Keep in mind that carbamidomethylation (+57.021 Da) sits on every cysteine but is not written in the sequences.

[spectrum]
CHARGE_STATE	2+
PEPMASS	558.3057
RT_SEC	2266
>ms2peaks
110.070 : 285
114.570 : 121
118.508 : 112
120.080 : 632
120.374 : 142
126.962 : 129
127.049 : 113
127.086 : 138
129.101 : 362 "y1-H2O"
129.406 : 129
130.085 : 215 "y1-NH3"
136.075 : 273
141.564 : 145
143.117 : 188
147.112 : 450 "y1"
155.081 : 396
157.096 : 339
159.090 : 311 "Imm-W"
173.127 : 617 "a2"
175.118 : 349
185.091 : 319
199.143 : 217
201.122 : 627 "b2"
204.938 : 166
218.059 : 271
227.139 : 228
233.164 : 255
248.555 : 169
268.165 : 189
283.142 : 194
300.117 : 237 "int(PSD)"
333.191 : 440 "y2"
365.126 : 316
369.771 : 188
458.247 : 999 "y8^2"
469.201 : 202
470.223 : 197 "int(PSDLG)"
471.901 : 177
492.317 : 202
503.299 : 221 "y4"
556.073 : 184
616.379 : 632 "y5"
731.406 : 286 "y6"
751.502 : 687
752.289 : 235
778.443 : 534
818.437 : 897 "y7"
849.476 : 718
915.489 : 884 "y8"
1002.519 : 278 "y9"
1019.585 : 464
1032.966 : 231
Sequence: ISPSDLGIWK (99%)
Modifications: none | Formula: C52H82N12O15 | Monoisotopic mass: 1114.6023 Da | Intensity explained: 44% | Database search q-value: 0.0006 | Source protein: NADH:flavin oxidoreductase/NADH oxidase (Fjoh_1165, A5FKS1) | Protein's organism: Flavobacterium johnsoniae | Measured neutral mass: 1114.597 Da | Residues the ladder does not order: G7-I8

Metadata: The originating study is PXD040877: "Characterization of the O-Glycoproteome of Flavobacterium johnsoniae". The sample comes from Flavobacterium johnsoniae UW101. Experimental condition: strain: UW101; material: soluble fraction; extract: SDS-PAGE gel bands, trypsin digest. Digestion enzyme: trypsin. Spectra were acquired on Orbitrap Fusion Lumos.